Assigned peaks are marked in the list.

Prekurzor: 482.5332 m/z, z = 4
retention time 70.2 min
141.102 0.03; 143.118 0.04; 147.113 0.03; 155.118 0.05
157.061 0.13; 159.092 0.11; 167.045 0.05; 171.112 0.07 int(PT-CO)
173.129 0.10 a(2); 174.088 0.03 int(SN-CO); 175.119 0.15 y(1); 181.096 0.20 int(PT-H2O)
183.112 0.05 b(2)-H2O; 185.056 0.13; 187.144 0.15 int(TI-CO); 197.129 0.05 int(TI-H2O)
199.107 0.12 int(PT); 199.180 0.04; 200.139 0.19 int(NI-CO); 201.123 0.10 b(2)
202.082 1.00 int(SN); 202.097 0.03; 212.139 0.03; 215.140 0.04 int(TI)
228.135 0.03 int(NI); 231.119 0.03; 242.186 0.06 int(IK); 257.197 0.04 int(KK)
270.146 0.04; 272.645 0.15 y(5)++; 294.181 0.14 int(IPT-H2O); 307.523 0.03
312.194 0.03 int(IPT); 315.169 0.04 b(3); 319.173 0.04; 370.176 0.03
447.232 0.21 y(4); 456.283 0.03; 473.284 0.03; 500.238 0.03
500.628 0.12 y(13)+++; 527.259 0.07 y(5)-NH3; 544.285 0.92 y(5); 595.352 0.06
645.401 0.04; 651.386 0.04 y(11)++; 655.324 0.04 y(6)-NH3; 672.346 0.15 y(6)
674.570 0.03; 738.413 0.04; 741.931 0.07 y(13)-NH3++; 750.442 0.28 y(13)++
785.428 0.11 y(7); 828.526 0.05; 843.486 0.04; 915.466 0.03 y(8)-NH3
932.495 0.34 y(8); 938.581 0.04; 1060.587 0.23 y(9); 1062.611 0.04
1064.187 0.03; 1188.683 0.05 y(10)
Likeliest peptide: ISNIPTIKKFLQPGSQR, confident, 99%
Formula: C87H147N25O24
Mass error: -0.7 ppm
Matched intensity: 81%
Bonds covered: 12 of 16
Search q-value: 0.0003
Organism: Equus caballus
Order not fixed by the main ion series: I1-S2, P5-T6, G14-Q16

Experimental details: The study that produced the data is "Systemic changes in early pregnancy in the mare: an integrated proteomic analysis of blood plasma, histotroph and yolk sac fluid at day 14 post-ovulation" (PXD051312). Sample from Equus caballus. Plasma lysed in Na2CO3 with inhibitors, sonicated, urea/thiourea denatured, reduced (DTT), alkylated (iodoacetamide), Lys-C/trypsin digested, lipids precipitated with formic acid, desalted; processed in batches of 12; LC-MS/MS on Orbitrap (Exactive Plus / Exploris 480). The digest was prepared with trypsin. The peptide ions were fragmented by HCD.